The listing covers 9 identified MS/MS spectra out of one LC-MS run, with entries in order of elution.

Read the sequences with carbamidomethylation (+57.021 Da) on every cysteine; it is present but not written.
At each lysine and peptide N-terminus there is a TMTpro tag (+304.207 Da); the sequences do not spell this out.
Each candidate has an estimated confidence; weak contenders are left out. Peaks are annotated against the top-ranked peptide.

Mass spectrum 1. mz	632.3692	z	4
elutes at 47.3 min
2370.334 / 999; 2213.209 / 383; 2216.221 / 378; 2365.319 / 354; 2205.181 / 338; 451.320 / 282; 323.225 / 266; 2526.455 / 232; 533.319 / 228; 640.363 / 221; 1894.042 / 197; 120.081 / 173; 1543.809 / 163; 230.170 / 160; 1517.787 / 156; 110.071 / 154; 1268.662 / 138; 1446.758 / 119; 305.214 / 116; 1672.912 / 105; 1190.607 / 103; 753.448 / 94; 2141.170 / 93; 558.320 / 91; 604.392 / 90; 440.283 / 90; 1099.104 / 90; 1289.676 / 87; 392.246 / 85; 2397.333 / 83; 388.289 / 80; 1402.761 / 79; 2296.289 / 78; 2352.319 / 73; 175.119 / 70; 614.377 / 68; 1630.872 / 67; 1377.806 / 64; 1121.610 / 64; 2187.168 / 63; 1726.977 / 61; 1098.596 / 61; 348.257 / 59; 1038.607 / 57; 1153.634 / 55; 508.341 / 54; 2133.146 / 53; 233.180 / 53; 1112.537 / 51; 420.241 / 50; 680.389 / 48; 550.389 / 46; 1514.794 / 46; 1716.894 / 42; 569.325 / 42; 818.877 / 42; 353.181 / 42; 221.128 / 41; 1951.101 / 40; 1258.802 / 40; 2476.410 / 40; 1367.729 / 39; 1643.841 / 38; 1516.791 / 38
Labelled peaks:
- 451.320: y(1) +K
- 1258.802: y(5)
- 420.241: b(1) +D
- 1038.607: b(4) +KAD
- 1153.634: b(5) +D
- 1268.662: b(6) +D
- 1367.729: b(7) +V
- 1514.794: b(8) +F
- 1643.841: b(9) +E
- 392.246: a(1)
- 2526.455: parent
- 120.081: imm. F
- 305.214: tag ion
Potential peptides:
* DKADDDVFEKK [good, 90%]
Calculated mass: 2525.4483 Da; Error: -0.3 ppm; Share of listed intensity explained: 17%

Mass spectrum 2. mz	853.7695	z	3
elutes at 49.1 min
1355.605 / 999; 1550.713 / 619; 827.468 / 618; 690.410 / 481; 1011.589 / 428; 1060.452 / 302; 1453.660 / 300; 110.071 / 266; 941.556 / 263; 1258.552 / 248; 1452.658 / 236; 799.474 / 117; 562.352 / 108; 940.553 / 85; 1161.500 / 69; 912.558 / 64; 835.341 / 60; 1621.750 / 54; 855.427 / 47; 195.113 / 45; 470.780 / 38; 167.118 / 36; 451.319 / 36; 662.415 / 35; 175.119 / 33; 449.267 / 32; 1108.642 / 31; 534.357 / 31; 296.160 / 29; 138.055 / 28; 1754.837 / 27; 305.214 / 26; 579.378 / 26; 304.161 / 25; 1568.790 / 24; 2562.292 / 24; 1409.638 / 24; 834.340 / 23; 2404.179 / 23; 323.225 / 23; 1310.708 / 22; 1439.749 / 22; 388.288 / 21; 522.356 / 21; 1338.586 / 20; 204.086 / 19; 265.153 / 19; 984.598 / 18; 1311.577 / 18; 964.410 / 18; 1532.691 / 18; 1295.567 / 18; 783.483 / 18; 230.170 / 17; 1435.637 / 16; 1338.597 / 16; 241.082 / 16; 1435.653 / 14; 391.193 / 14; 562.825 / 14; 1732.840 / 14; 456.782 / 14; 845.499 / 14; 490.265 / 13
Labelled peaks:
- 175.119: y(1) +R
- 304.161: y(2) +E
- 391.193: y(3) +S
- 834.340: y(7)
- 1732.840: y(17)
- 449.267: b(2) +SG
- 562.352: b(3) +L
- 690.410: b(4) +Q
- 827.468: b(5) +H
- 940.553: b(6) +L
- 470.780: b(6)^2
- 1011.589: b(7) +A
- 1108.642: b(8) +P
- 534.357: a(3)
- 662.415: a(4)
- 799.474: a(5)
- 912.558: a(6)
- 296.160: internal PPT
- 490.265: internal PPPPT
- 110.071: imm. H
- 305.214: tag ion
Potential peptides:
* SGLQHLAPPPPTPGAPCGESER [firm, 99%]
Calculated mass: 2558.2872 Da; Error: -0.2 ppm; Share of listed intensity explained: 39%; Taxon: Rattus norvegicus

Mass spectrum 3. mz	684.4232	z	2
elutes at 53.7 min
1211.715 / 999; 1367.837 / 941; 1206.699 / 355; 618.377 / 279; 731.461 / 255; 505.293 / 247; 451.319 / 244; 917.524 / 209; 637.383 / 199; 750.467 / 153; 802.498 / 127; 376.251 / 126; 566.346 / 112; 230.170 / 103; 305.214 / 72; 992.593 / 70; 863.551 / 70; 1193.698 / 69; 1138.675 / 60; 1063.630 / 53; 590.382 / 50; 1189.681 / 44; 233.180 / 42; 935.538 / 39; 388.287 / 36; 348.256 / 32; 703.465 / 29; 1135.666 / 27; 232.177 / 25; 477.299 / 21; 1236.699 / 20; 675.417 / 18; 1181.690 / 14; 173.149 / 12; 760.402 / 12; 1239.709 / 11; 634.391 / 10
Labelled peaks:
- 451.319: y(1) +K
- 566.346: y(2) +D
- 637.383: y(3) +A
- 750.467: y(4) +I
- 863.551: y(5) +I
- 992.593: y(6) +E
- 376.251: b(1) +A
- 505.293: b(2) +E
- 618.377: b(3) +I
- 731.461: b(4) +I
- 802.498: b(5) +A
- 917.524: b(6) +D
- 348.256: a(1)
- 477.299: a(2)
- 590.382: a(3)
- 703.465: a(4)
- 675.417: parent-H2O^2
- 1367.837: parent
- 305.214: tag ion
Potential peptides:
* AEIIADK [firm, 99%]
Calculated mass: 1366.8317 Da; Error: +0.1 ppm; Share of listed intensity explained: 63%; Taxon: Rattus norvegicus

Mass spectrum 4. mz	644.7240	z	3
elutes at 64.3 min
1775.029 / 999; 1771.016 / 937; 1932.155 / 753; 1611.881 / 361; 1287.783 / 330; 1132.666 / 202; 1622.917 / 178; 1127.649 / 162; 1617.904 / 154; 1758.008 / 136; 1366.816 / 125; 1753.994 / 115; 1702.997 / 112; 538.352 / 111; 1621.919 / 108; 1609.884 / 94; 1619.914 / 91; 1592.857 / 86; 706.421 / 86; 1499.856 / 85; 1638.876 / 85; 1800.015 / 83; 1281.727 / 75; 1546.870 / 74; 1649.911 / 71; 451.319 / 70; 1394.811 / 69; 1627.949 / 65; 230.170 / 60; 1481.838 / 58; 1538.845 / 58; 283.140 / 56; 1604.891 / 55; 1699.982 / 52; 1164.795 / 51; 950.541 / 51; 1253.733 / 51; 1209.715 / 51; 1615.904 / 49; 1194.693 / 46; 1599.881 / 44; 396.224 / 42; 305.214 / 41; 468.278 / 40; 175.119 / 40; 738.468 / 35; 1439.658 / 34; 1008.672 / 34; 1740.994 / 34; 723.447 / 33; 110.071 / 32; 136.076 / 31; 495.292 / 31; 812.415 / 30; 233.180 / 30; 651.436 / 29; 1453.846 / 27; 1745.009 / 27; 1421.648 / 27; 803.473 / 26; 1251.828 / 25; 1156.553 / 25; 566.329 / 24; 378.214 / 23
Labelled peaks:
- 451.319: y(1) +K
- 538.352: y(2) +S
- 651.436: y(3) +I
- 738.468: y(4) +S
- 1209.715: y(8)
- 468.278: b(1) +Y
- 723.447: b(3) +VR
- 1194.693: b(7)
- 1281.727: b(8) +S
- 1394.811: b(9) +I
- 1481.838: b(10) +S
- 706.421: b(3)-NH3
- 803.473: b(4)-NH3
- 950.541: b(5)-NH3
- 1253.733: a(8)
- 1366.816: a(9)
- 1453.846: a(10)
- 1932.155: parent
- 136.076: imm. Y
- 305.214: tag ion
Potential peptides:
* YVRPFLNSISK [good, 90%]
Calculated mass: 1931.1490 Da; Error: +0.6 ppm; Share of listed intensity explained: 25%

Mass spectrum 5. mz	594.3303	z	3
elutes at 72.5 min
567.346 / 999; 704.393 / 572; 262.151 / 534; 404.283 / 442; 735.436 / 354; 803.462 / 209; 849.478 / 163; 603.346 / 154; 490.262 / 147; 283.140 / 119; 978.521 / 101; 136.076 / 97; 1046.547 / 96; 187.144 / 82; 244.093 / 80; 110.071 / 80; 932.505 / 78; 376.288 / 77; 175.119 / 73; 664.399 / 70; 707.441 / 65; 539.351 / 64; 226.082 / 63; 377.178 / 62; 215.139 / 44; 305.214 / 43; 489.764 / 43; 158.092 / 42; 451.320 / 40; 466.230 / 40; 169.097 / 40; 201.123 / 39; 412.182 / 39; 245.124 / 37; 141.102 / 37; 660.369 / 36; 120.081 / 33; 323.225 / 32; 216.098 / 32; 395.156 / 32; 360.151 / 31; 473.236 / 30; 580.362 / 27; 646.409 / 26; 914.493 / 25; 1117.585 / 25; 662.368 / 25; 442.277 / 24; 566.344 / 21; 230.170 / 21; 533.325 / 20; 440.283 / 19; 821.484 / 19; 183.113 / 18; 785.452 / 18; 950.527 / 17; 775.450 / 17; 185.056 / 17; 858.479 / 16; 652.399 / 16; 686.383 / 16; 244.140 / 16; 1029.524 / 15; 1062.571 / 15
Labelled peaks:
- 175.119: y(1) +R
- 262.151: y(2) +S
- 377.178: y(3) +D
- 490.262: y(4) +L
- 603.346: y(5) +L
- 704.393: y(6) +T
- 803.462: y(7) +V
- 932.505: y(8) +E
- 1046.547: y(9) +N
- 1117.585: y(10) +A
- 404.283: b(1) +V
- 567.346: b(2) +Y
- 664.399: b(3) +P
- 735.436: b(4) +A
- 849.478: b(5) +N
- 978.521: b(6) +E
- 158.092: y(1)-NH3
- 244.140: y(2)-H2O
- 245.124: y(2)-NH3
- 360.151: y(3)-NH3
- 473.236: y(4)-NH3
- 686.383: y(6)-H2O
- 785.452: y(7)-H2O
- 914.493: y(8)-H2O
- 1029.524: y(9)-NH3
- 376.288: a(1)
- 539.351: a(2)
- 707.441: a(4)
- 821.484: a(5)
- 950.527: a(6)
- 141.102: internal PA-CO
- 169.097: internal PA
- 183.113: internal VT-H2O
- 187.144: internal TL-CO
- 201.123: internal VT
- 215.139: internal TL
- 216.098: internal NE-CO
- 226.082: internal NE-H2O
- 244.093: internal NE
- 283.140: internal PAN
- 412.182: internal PANE
- 136.076: imm. Y
- 305.214: tag ion
Potential peptides:
* VYPANEVTLLDSR [firm, 99%]
Calculated mass: 1779.9692 Da; Error: -0.0 ppm; Share of listed intensity explained: 90%; Taxon: Rattus norvegicus

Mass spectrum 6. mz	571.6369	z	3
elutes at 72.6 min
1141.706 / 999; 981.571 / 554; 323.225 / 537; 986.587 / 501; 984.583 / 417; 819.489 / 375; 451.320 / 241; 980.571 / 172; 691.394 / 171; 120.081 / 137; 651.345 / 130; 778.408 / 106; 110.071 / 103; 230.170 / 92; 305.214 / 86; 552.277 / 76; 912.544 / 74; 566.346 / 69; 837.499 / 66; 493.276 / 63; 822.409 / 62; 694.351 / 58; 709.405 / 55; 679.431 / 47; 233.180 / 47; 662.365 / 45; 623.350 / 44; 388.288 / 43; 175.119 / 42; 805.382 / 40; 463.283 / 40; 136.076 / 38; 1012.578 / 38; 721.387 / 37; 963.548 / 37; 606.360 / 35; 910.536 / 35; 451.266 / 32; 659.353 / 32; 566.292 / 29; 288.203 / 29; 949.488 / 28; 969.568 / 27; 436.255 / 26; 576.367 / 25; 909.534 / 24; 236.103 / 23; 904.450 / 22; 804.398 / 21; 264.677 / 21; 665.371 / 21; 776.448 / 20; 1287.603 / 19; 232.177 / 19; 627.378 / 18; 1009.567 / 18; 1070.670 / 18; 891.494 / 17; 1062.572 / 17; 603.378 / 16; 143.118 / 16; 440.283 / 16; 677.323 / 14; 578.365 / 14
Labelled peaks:
- 175.119: y(1) +R
- 288.203: y(2) +I
- 451.266: y(3) +Y
- 566.292: y(4) +D
- 694.351: y(5) +Q
- 822.409: y(6) +Q
- 436.255: b(1) +M
- 493.276: b(2) +G
- 606.360: b(3) +L
- 721.387: b(4) +D
- 778.408: b(5) +G
- 891.494: b(6) +L
- 677.323: y(5)-NH3
- 804.398: y(6)-H2O
- 805.382: y(6)-NH3
- 578.365: a(3)
- 136.076: imm. Y
- 305.214: tag ion
Potential peptides:
* MGLDGLQQDYIR [good, 90%]
Calculated mass: 1711.8888 Da; Error: +0.0 ppm; Share of listed intensity explained: 12%; Taxon: Rattus norvegicus

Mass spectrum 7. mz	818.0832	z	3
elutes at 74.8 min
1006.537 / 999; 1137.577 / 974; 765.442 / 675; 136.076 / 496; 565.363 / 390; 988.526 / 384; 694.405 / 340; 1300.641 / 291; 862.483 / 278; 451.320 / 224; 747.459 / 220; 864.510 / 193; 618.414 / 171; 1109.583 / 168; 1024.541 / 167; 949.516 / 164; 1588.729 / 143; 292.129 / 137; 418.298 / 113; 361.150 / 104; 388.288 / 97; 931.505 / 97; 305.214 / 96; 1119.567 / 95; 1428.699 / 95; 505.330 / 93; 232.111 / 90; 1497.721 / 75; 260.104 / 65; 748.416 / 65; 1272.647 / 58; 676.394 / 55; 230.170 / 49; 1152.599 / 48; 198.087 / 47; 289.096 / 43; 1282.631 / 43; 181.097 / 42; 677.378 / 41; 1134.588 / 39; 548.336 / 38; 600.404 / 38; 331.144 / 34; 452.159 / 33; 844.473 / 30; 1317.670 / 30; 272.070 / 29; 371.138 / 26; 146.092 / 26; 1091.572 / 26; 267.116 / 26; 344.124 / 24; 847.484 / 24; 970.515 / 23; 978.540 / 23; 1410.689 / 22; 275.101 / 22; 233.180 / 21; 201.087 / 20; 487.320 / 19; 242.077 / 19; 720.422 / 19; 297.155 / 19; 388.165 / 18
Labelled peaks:
- 451.320: y(1) +K
- 565.363: y(2) +N
- 694.405: y(3) +E
- 765.442: y(4) +A
- 864.510: y(5) +V
- 1024.541: y(6) +C
- 1152.599: y(7) +Q
- 418.298: b(1) +L
- 505.330: b(2) +S
- 618.414: b(3) +L
- 747.459: b(4) +E
- 862.483: b(5) +D
- 949.516: b(6) +S
- 1006.537: b(7) +G
- 1137.577: b(8) +M
- 1300.641: b(9) +Y
- 1428.699: b(10) +Q
- 1588.729: b(11) +C
- 548.336: y(2)-NH3
- 676.394: y(3)-H2O
- 677.378: y(3)-NH3
- 748.416: y(4)-NH3
- 847.484: y(5)-NH3
- 1134.588: y(7)-H2O
- 487.320: b(2)-H2O
- 600.404: b(3)-H2O
- 844.473: b(5)-H2O
- 931.505: b(6)-H2O
- 988.526: b(7)-H2O
- 1119.567: b(8)-H2O
- 1282.631: b(9)-H2O
- 1410.689: b(10)-H2O
- 978.540: a(7)
- 1109.583: a(8)
- 1272.647: a(9)
- 201.087: internal AE
- 232.111: internal CV-CO
- 260.104: internal CV
- 289.096: internal QC
- 292.129: internal YQ
- 331.144: internal CVA
- 388.165: internal QCV
- 452.159: internal YQC
- 136.076: imm. Y
- 305.214: tag ion
Potential peptides:
* LSLEDSGMYQCVAENK [firm, 99%]
Calculated mass: 2451.2271 Da; Error: +0.3 ppm; Share of listed intensity explained: 92%; Taxon: Rattus norvegicus

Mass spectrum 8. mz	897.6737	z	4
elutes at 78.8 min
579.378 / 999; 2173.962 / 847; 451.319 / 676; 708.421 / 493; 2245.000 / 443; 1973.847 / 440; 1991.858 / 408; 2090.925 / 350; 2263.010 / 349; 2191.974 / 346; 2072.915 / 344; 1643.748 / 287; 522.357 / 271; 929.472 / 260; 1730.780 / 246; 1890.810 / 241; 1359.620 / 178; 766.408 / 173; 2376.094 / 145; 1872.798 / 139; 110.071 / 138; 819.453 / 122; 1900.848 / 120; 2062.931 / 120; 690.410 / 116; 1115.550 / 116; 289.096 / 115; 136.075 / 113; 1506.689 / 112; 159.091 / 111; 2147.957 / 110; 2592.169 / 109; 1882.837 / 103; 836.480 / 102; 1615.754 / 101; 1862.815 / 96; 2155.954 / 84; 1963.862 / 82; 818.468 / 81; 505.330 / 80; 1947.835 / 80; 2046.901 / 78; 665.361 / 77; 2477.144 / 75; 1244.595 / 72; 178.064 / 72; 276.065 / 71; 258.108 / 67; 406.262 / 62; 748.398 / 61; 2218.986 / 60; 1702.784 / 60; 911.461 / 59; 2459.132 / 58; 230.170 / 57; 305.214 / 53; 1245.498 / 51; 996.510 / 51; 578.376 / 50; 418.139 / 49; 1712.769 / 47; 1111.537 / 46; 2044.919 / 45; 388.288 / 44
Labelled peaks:
- 451.319: y(1) +K
- 522.357: y(2) +A
- 579.378: y(3) +G
- 708.421: y(4) +E
- 836.480: y(5) +Q
- 996.510: y(6) +C
- 1111.537: y(7) +D
- 406.262: b(1) +T
- 505.330: b(2) +V
- 665.361: b(3) +C
- 766.408: b(4) +T
- 929.472: b(5) +Y
- 1115.550: b(6) +W
- 1244.595: b(7) +E
- 1359.620: b(8) +D
- 1506.689: b(9) +F
- 1643.748: b(10) +H
- 1730.780: b(11) +S
- 1890.810: b(12) +C
- 1991.858: b(13) +T
- 2090.925: b(14) +V
- 2191.974: b(15) +T
- 2263.010: b(16) +A
- 2376.094: b(17) +L
- 2477.144: b(18) +T
- 2592.169: b(19) +D
- 690.410: y(4)-H2O
- 818.468: y(5)-H2O
- 819.453: y(5)-NH3
- 748.398: b(4)-H2O
- 911.461: b(5)-H2O
- 1712.769: b(11)-H2O
- 1872.798: b(12)-H2O
- 1973.847: b(13)-H2O
- 2072.915: b(14)-H2O
- 2173.962: b(15)-H2O
- 2245.000: b(16)-H2O
- 2459.132: b(18)-H2O
- 1615.754: a(10)
- 1702.784: a(11)
- 1862.815: a(12)
- 1963.862: a(13)
- 2062.931: a(14)
- 258.108: internal QE
- 276.065: internal DC
- 289.096: internal CQ
- 418.139: internal CQE
- 110.071: imm. H
- 136.075: imm. Y
- 159.091: imm. W
- 305.214: tag ion
Potential peptides:
* TVCTYWEDFHSCTVTALTDCQEGAK [firm, 99%]
Calculated mass: 3586.6664 Da; Error: -0.2 ppm; Share of listed intensity explained: 91%; Taxon: Rattus norvegicus

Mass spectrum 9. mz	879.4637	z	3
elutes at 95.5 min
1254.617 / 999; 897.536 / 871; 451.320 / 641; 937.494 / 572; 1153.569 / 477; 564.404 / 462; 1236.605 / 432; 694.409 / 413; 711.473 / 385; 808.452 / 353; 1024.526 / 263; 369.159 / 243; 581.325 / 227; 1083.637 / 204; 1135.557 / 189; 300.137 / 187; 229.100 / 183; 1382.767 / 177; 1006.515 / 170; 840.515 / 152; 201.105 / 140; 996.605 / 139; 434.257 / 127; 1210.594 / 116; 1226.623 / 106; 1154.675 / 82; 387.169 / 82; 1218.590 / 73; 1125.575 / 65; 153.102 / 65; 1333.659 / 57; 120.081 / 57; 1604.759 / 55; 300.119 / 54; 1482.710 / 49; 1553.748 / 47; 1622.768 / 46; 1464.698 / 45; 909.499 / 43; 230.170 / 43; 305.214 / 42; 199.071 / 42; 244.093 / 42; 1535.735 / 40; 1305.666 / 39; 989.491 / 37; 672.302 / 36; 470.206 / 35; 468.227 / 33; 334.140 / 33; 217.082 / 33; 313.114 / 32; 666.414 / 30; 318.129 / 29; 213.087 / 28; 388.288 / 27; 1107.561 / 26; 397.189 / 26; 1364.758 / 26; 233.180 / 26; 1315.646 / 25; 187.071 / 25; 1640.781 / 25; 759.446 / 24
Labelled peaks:
- 451.320: y(1) +K
- 564.404: y(2) +L
- 711.473: y(3) +F
- 840.515: y(4) +E
- 897.536: y(5) +G
- 996.605: y(6) +V
- 1083.637: y(7) +S
- 1154.675: y(8) +A
- 1382.767: y(10) +PM
- 434.257: b(1) +E
- 581.325: b(2) +F
- 694.409: b(3) +L
- 808.452: b(4) +N
- 937.494: b(5) +E
- 1024.526: b(6) +S
- 1153.569: b(7) +E
- 1254.617: b(8) +T
- 1482.710: b(10) +PM
- 1553.748: b(11) +A
- 1640.781: b(12) +S
- 1364.758: y(10)-H2O
- 1006.515: b(6)-H2O
- 1135.557: b(7)-H2O
- 1236.605: b(8)-H2O
- 1333.659: b(9)-H2O
- 1464.698: b(10)-H2O
- 1535.735: b(11)-H2O
- 1622.768: b(12)-H2O
- 666.414: a(3)
- 909.499: a(5)
- 1125.575: a(7)
- 1226.623: a(8)
- 187.071: internal GE
- 199.071: internal ES-H2O
- 201.105: internal PM-CO
- 217.082: internal ES
- 229.100: internal PM
- 244.093: internal NE
- 300.119: internal SET-H2O
- 300.137: internal PMA
- 318.129: internal SET
- 334.140: internal GEF
- 387.169: internal PMAS
- 120.081: imm. F
- 305.214: tag ion
Potential peptides:
* EFLNESETPMASVGEFLK [firm, 99%]
Calculated mass: 2635.3701 Da; Error: -0.3 ppm; Share of listed intensity explained: 90%; Taxon: Rattus norvegicus

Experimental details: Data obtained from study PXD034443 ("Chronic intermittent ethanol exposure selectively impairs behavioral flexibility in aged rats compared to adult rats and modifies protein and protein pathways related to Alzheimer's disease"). In terms of species, the sample is from Rattus norvegicus. The sample: material: hippocampus; time: young adult (8 weeks old at start); tmt mix: ethanol gavage and water gavage rats; fraction: 24. Digestion was done with trypsin. Acquisition was done on Q Exactive HF.